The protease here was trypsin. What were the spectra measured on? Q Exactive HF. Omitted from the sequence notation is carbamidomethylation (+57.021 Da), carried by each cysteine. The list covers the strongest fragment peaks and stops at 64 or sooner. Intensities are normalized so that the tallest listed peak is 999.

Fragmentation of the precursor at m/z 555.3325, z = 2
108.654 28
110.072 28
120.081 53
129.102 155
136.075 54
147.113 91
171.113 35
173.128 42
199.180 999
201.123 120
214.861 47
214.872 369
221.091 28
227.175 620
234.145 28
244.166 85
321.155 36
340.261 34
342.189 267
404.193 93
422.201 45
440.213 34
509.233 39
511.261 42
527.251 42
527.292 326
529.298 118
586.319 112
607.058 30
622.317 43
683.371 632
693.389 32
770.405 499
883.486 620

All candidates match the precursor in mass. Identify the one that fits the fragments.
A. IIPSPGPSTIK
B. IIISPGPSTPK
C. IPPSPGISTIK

Option B: IIISPGPSTPK. Number of matched b and y ions: 3 for A, 10 for B and 1 for C.

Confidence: 0.99
Fragment matches: 147.11 (y1+ +K), 244.17 (y2+ +P), 529.30 (y5+ +PST), 586.32 (y6+ +G), 683.37 (y7+ +P), 342.19 (y7++), 770.41 (y8+ +S), 883.49 (y9+ +I), 227.18 (b2+ +II), 340.26 (b3+ +I), 129.10 (y1-H2O+), 199.18 (a2+), 173.13 (IS-CO internal), 201.12 (IS internal), 440.21 (PGPST internal)